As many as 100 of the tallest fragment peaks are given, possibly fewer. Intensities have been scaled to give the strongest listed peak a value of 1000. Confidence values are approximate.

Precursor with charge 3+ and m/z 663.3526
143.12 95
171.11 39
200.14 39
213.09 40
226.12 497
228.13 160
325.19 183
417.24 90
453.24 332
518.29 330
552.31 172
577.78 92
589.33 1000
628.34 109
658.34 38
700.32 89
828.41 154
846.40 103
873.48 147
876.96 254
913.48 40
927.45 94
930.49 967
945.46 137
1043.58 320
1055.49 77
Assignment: ETYPQVQVIGGNIATGAAAK
Certainty: fairly high
Could also be: none
Chemical formula: C87H142N24O29
Calculated mass: 1987.0375 Da
Error: -0.7 ppm
Bond coverage: 7 of 19
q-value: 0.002
Protein's organism: Pseudomonas putida
Fragment ions:
mz,ion
143.12,internal IG-CO
171.11,internal IG
200.14,y2-H2O
213.09,b2-H2O
226.12,internal PQ
228.13,internal QV
325.19,internal PQV
417.24,y5
453.24,internal PQVQ
518.29,y6
552.31,internal PQVQV
589.33,y7
700.32,b6-H2O
846.40,b7
873.48,y10
913.48,y11-NH3
927.45,b8-H2O
930.49,y11
945.46,b8
1043.58,y12

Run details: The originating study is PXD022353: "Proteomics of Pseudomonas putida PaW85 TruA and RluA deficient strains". Species sampled: Pseudomonas putida KT2440. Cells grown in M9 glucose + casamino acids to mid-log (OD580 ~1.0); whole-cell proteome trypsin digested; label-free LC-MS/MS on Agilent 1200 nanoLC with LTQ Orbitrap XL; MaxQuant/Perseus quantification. Conditions of this sample: strain: PaW85 (KT2440 isogenic); material: whole cells; genotype: rluA deletion; medium: M9 glucose + casamino acids; time: mid-log phase. Digestion protease: trypsin. The instrument in this experiment was LTQ Orbitrap XL.